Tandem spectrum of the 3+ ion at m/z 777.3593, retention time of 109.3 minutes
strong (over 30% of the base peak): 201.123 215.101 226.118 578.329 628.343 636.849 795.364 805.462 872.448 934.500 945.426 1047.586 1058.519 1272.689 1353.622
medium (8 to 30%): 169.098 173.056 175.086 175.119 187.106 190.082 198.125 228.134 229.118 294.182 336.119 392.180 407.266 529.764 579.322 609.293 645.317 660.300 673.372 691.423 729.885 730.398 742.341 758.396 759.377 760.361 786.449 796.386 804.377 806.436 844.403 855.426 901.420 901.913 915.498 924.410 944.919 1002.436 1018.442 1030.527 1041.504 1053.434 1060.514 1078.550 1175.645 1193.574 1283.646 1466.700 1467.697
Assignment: VDLNSN(deam)GYIC(cam)DYELHELFK
Confidence in the match: 75%
Observed mass: 2329.056 Da
Fragment matches:
y10	1353.622
b2	215.101
y11 isotope	1467.697
y8	1078.550
y14^2+ isotope	901.913
y11	1466.700
y3	407.266
y14^2+	901.420
y15^2+	944.919
y5	673.372
y7	915.498
y6	786.449
a2	187.106
y9	1193.574
y2	294.182

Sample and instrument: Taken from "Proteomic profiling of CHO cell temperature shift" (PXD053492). The origin of the sample is Cricetulus griseus. Protein cleavage by trypsin. MS/MS on Orbitrap Eclipse, fragmentation by HCD.